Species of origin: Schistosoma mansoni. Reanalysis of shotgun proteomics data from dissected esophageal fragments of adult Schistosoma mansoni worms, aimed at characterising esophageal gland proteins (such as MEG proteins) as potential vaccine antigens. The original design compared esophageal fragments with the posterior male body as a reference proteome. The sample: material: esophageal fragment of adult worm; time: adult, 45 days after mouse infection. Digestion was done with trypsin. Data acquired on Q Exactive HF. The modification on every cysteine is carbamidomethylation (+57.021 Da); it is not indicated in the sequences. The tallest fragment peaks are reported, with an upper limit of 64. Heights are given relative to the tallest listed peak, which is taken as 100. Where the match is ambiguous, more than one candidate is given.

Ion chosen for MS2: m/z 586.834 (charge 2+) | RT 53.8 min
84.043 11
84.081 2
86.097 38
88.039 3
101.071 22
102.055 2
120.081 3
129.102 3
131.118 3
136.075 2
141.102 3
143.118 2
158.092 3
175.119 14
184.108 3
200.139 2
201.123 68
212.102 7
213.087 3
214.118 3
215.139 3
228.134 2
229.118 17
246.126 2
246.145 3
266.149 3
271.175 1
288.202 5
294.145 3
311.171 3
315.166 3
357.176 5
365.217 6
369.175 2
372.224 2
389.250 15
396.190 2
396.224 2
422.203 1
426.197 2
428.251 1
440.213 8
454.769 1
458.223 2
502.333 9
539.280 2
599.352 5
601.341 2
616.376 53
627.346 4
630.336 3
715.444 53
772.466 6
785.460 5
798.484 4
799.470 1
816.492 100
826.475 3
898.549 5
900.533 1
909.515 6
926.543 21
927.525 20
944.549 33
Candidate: DLQTVNLTLR
Confidence in the match: 0.50
Other contenders: DLQTVNITLR, 0.50
The sequence fits with Ile and with Leu.
Neutral mass: 1171.653 Da
Annotated peaks (best match): {"84.043": "immonium Q-NH3", "86.097": "immonium L/I", "88.039": "a1", "101.071": "immonium Q", "158.092": "y1-NH3", "175.119": "y1", "200.139": "int NL-CO", "201.123": "a2", "214.118": "int VN", "215.139": "int LT", "228.134": "int NL", "229.118": "b2", "271.175": "y2-NH3", "288.202": "y2", "315.166": "int TVN", "357.176": "b3", "372.224": "y3-NH3", "389.250": "y3", "428.251": "int TVNL", "440.213": "b4-H2O", "458.223": "b4", "502.333": "y4", "539.280": "b5-H2O", "599.352": "y5-NH3", "616.376": "y5", "715.444": "y6", "798.484": "y7-H2O", "799.470": "y7-NH3", "816.492": "y7", "926.543": "y8-H2O", "927.525": "y8-NH3", "944.549": "y8"}